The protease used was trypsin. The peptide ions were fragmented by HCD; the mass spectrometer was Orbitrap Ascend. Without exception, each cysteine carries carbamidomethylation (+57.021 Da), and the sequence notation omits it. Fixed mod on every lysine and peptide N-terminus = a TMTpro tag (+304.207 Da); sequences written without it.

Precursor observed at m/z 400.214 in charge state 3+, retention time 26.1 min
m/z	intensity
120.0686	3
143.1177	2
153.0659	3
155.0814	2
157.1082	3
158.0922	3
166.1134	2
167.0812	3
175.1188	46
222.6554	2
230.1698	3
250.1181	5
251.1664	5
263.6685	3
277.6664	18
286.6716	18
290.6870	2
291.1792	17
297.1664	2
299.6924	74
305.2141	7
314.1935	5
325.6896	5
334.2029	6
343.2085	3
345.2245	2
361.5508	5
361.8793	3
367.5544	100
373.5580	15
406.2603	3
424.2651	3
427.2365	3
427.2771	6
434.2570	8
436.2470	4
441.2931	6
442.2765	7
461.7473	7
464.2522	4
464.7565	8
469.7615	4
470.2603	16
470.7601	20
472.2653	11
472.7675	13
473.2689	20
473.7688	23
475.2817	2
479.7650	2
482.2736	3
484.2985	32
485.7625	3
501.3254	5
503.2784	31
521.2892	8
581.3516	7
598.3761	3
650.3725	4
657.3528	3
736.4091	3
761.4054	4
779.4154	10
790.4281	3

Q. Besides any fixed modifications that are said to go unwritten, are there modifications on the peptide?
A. Yes, the following: phosphorylation on S2.

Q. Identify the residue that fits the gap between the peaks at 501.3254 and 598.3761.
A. The residue matching the gap of 97.0507 is proline (P), residue mass 97.0528.

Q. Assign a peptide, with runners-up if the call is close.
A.
  ES[Phospho]PGLRR, very high

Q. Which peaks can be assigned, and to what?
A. 155.0814 = int(PG), 157.1082 = y1-H2O, 158.0922 = y1-NH3, 166.1134 = y2++, 175.1188 = y1, 222.6554 = y3++, 251.1664 = y4++, 291.1792 = y5-NH3++, 299.6924 = y5++, 305.2141 = intact tag, 314.1935 = y2-NH3, 334.2029 = y6-H3PO4++, 367.5544 = precursor-H3PO4+++, 406.2603 = a1, 424.2651 = int(PGLR), 427.2771 = y3-NH3, 434.2570 = b1, 484.2985 = y4-NH3, 501.3254 = y4, 503.2784 = b2-H3PO4, 581.3516 = y5-NH3, 598.3761 = y5, 657.3528 = b4-H3PO4

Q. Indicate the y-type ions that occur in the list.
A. y1, y2, y3, y4 and y5.

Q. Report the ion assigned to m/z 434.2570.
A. Peak at m/z 434.2570, assigned b1: the first residue (E), charge 1+.

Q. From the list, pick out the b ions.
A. b1.